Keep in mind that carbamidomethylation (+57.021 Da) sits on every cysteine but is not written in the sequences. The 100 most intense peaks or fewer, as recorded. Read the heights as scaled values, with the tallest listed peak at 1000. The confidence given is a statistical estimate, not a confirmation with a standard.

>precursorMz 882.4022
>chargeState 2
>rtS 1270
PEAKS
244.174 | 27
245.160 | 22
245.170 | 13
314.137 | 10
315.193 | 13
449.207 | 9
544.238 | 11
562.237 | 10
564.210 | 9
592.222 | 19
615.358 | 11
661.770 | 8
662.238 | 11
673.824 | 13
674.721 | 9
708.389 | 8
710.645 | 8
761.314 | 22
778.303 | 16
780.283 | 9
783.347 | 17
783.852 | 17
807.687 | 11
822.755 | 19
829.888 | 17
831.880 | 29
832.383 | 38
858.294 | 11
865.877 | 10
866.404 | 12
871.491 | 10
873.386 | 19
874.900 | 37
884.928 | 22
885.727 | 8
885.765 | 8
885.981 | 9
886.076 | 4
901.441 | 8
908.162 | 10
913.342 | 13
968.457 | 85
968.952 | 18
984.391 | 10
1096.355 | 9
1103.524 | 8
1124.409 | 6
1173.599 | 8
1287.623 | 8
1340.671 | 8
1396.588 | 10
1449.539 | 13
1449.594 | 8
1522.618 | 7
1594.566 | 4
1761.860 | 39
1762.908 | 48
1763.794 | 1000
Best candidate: TPDYDADDEKEAVAPK (confidence 80%); alternatively another sequence or form (confidence 20%)
Neutral mass: 1762.790 Da
Interpreted peaks: precursor+ at 1763.79; y15++ 13C at 832.38; y15++ at 831.88; b5+ at 592.22; precursor-H2O++ at 873.39; y14++ at 783.35; y14++ 13C at 783.85; b7+ at 778.30; b3+ at 314.14; y8+ at 871.49; y12+ at 1287.62; b13+ at 1449.59

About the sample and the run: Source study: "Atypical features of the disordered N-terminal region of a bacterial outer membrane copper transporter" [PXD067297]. Taxonomy: Caulobacter vibrioides NA1000. Periplasmic/OM extraction with Zwittergent, FASP digestion with trypsin or trypsin/Glu-C, nanoElute C18 column, timsTOF Pro PASEF, Mascot search. The sample: strain: NA1000; medium: PYE. Protein cleavage by trypsin. The mass spectrometer was timsTOF Pro.